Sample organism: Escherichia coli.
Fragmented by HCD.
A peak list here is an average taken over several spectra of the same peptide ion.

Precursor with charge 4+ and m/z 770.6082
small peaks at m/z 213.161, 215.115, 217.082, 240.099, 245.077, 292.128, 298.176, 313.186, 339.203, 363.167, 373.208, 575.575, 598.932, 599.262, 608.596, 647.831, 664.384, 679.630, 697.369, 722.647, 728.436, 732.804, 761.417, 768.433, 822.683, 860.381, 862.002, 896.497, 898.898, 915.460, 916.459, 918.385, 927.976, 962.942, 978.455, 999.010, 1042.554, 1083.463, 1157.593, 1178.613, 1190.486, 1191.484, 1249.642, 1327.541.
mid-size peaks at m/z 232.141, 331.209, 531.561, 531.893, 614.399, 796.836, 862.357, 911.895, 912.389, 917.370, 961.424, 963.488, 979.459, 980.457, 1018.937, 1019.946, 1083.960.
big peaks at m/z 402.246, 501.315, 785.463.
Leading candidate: GSERDAWDAMAHHQMVVDEQGN(deam)LVAVGR, 85%; or GSERDAWDAMAHHQMVVDEQ(deam)GNLVAVGR, 15%
Same sequence; the site is what is uncertain.
PTMs: deamidation on N22
Chemical formula: C128H199N41O44S2
Matched intensity: 59%
Source protein: Probable acyltransferase FabY (fabY, P0ADQ2)
Residues: 49-76
Species: Escherichia coli
Order not shown by the fragments: G1-D8, A9-A11, Q20-N22, G27-R28
Fragment matches (best match): 213.16 = internal LV, 215.12 = y2-NH3+, 217.08 = internal SE, 232.14 = y2+, 245.08 = internal DE, 331.21 = y3+, 402.25 = y4+, 501.32 = y5+, 531.56 = b14+++, 531.89 = b14+++ M+1, 614.40 = y6+, 679.63 = b18+++, 722.65 = b19+++, 732.80 = b13++, 796.84 = b14++, 822.68 = b22+++, 860.38 = b23+++, 862.36 = b15++, 911.90 = b16++, 912.39 = b16++ M+1, 917.37 = b8+, 918.39 = b8+ M+1, 961.42 = b17++, 1018.94 = b18++, 1083.46 = b19++, 1083.96 = b19++ M+1, 1190.49 = b11+, 1191.48 = b11+ M+1, 1327.54 = b12+